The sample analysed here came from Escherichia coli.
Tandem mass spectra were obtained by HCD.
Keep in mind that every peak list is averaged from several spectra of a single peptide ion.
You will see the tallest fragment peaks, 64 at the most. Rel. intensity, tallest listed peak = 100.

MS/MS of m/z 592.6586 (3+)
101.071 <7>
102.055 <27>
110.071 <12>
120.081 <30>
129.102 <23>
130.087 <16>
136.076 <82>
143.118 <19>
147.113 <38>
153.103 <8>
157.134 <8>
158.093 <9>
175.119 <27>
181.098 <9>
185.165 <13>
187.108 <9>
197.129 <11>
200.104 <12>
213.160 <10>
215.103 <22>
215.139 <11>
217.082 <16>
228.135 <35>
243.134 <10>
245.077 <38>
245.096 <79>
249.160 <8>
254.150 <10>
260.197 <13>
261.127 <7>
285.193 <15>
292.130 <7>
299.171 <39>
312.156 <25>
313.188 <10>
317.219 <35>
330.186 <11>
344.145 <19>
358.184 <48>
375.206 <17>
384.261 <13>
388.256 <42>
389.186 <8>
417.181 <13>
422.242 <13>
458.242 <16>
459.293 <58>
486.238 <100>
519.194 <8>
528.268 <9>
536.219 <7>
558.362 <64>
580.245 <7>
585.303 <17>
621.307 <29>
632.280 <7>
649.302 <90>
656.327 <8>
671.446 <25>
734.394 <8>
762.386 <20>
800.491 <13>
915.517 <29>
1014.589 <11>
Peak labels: Q immonium = 101.071, E immonium = 102.055, y1-H2O = 129.102, y1-NH3 = 130.087, Y immonium = 136.076, y1 = 147.113, b2-CH4SO = 181.098, internal-IV-CO = 185.165, internal-VD-CO = 187.108, internal-AAG = 200.104, internal-IV = 213.160, internal-VD = 215.103, internal-EI-CO = 215.139, internal-DE-CO = 217.082, internal-EI = 243.134, internal-DE = 245.077, b2 = 245.096, y2 = 260.197, internal-M(+15.99)I = 261.127, internal-QY = 292.130, internal-VAAG = 299.171, internal-AAGI = 313.188, y3 = 317.219, a3 = 330.186, internal-VDE = 344.145, b3 = 358.184, y4 = 388.256, internal-M(+15.99)IQ = 389.186, b4-CH4SO = 422.242, a4 = 458.242, y5 = 459.293, b4 = 486.238, y6 = 558.362, b5-CH4SO = 585.303, a5 = 621.307, b5-NH3 = 632.280, b5 = 649.302, y7 = 671.446, a6 = 734.394, b6 = 762.386, y8 = 800.491, y9 = 915.517, y10 = 1014.589
Best hit: PM(+15.99)IQYIVDEIVAAGIK [very high, 99%]
PTMs: oxidation on M2
Formula: C81H134N18O24S
Calculated mass: 1774.9539 Da
Bond coverage: 14 of 15